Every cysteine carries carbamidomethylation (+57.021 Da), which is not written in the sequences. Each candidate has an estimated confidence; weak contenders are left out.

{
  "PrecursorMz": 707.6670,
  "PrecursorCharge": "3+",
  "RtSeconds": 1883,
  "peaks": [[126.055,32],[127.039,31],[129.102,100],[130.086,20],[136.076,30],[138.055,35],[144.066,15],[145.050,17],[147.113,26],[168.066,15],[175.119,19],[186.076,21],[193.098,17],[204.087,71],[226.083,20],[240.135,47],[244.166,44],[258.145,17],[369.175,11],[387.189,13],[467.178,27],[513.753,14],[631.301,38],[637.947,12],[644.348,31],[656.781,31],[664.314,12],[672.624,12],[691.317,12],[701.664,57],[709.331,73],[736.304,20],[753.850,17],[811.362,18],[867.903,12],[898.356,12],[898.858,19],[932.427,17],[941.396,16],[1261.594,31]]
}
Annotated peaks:
147.113: y1
664.314: y6
1261.594: y11
631.301: y11(2+)
753.850: y14(2+)
811.362: y15(2+)
867.903: y16(2+)
932.427: y17(2+)
258.145: b2
387.189: b3
129.102: y1-H2O
130.086: y1-NH3
240.135: b2-H2O
369.175: b3-H2O
656.781: b12-NH3(2+)
701.664: p-H2O(3+)
ID: EKELDSGTPENEKDATTEK
ID confidence: 0.90
Chemical formula: C86H141N23O39 | Calculated mass: 2119.9757 Da | Explained intensity: 43% | Bond coverage: 7 of 18 | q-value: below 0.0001 | Protein match: Uncharacterized protein (A0A8R2QW25) | Order not shown by the fragments: E1-K2, S6-T8, P9-K13, D14-E18

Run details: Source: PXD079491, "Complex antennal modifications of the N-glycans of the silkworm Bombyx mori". The sample comes from Bombyx mori. Silkworm proteins, HILIC-enriched and trypsin-digested in solution (or gel bands in-gel digested), run on an Ultimate 3000 nano-HPLC with PepMap precolumn and a Q Exactive HF by LC-MS/MS. Conditions of this sample: extract: HILIC glycopeptide enrichment, trypsin in-solution digest. Enzymatic digestion was performed using trypsin. Spectra from Q Exactive HF, fragmentation method HCD.